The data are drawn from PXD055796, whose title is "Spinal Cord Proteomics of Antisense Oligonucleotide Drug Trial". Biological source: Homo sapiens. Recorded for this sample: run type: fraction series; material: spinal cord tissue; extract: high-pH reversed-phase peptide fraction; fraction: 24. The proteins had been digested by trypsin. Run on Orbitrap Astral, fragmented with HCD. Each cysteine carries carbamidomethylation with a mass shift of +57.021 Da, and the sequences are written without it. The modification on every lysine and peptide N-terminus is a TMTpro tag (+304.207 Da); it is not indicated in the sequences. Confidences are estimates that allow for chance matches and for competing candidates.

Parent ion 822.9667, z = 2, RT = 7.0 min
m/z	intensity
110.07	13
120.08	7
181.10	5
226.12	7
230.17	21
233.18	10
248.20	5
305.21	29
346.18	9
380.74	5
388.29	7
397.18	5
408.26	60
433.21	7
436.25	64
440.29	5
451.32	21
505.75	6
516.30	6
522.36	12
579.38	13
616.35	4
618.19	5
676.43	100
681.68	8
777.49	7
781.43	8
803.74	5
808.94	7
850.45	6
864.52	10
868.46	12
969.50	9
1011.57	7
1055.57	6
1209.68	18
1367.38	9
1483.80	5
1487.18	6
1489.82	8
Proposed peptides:
#1 MPTFSTPGAK, 99%
Formula: C62[13C]14H123N13[15N]4O20S; Calculated monoisotopic mass: 1643.9202 Da; Backbone bonds with an ion: 8 of 9; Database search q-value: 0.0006; Protein: Neuroblast differentiation-associated protein AHNAK (AHNAK, Q09666); Residues: 633-642; Organism: Homo sapiens
Ion assignments:
676.43,y4
436.25,b1
408.26,a1
305.21,cleaved tag
451.32,y1
1209.68,y9
579.38,y3
522.36,y2
868.46,b5
864.52,y6
346.18,internal-PTF
969.50,b6
781.43,b4
777.49,y5
120.08,Imm-F
433.21,internal-PTFS
226.12,internal-PGA
1011.57,y7
850.45,b5-H2O
616.35,b3-H2O